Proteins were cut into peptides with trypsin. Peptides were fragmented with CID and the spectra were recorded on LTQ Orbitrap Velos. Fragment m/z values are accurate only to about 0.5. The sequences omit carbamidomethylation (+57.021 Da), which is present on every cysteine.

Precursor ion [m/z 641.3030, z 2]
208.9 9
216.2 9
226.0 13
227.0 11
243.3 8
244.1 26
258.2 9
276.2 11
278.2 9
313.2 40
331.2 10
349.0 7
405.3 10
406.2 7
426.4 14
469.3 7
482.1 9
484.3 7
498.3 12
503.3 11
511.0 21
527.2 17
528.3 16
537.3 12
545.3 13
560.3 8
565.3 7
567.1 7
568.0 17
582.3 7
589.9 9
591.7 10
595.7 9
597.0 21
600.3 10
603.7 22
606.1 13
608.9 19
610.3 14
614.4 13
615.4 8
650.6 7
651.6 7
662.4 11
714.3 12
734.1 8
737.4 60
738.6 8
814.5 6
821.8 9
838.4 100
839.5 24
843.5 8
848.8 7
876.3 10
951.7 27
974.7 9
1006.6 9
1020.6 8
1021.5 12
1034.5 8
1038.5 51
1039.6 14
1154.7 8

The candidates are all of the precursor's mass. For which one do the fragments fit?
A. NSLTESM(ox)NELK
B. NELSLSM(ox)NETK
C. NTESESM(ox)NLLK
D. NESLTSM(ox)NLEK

Option D. For the b and y ions, the match counts are 5 for A, 4 for B, 2 for C and 11 for D.

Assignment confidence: 0.99
Marked peaks:
m/z 838.4: y7
m/z 737.4: y6
m/z 1038.5: y9
m/z 313.2: b3-H2O
m/z 244.1: b2
m/z 839.5: y7 isotope
m/z 527.2: b5-H2O
m/z 1039.6: y9 isotope
m/z 545.3: b5
m/z 1021.5: y9-NH3
m/z 276.2: y2
m/z 503.3: y4
m/z 331.2: b3
m/z 876.3: b8-NH3
m/z 216.2: a2
m/z 258.2: y2-H2O
m/z 738.6: y6 isotope
m/z 1020.6: y9-H2O